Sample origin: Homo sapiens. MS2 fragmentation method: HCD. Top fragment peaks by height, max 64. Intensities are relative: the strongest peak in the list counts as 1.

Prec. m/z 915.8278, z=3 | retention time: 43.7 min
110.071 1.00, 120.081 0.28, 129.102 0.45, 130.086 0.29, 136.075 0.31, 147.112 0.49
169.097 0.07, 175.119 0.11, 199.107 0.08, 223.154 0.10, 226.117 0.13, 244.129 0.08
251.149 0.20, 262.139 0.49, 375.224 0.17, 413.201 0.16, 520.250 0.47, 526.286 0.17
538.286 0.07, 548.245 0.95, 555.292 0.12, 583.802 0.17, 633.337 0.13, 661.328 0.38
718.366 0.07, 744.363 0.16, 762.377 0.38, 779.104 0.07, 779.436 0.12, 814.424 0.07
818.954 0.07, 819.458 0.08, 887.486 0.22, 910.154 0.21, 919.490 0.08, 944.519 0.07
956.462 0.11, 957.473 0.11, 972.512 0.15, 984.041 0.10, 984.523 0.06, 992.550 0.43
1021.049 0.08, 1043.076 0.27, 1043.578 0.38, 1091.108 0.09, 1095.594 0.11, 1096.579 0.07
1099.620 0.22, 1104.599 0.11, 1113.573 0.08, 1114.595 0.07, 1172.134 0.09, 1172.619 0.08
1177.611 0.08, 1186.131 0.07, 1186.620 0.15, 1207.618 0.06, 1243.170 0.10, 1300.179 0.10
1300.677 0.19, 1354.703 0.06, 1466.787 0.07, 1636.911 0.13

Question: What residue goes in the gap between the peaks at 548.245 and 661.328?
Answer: The match is leucine or isoleucine (L/I): gap 113.083, residue mass 113.084.

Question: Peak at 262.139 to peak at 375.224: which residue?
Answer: Difference 113.085, in line with leucine or isoleucine (L/I) (residue mass 113.084).

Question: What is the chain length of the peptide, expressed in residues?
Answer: A total of 24 residues.

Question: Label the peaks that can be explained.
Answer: 147.112 [y1], 262.139 [y2], 375.224 [y3], 538.286 [y4], 956.462 [y8], 1466.787 [y12], 1636.911 [y14], 818.954 [y14(2+)], 887.486 [y15(2+)], 992.550 [y17(2+)], 1043.076 [y18(2+)], 1099.620 [y19(2+)], 548.245 [b5], 661.328 [b6], 762.377 [b7], 972.512 [b9], 555.292 [b10(2+)], 583.802 [b11(2+)], 1104.599 [b20(2+)], 1186.131 [b21(2+)], 1300.179 [b23(2+)], 129.102 [y1-H2O], 130.086 [y1-NH3], 244.129 [y2-H2O], 984.041 [y17-NH3(2+)], 1091.108 [y19-NH3(2+)], 744.363 [b7-H2O], 1095.594 [b20-H2O(2+)], 1177.611 [b21-NH3(2+)], 520.250 [a5], 633.337 [a6], 944.519 [a9], 910.154 [prec-NH3(3+)], 199.107 [internal TP], 223.154 [internal LH-CO], 251.149 [internal LH], 110.071 [imm H], 120.081 [imm F], 136.075 [imm Y], 819.458 [y14(2+) isotope], 957.473 [y8 isotope], 1043.578 [y18(2+) isotope], 1300.677 [b23(2+) isotope]

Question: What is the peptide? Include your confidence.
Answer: (pyro)-QGELHLTPLHGILQLRPSFSYLDK (prob. 99%)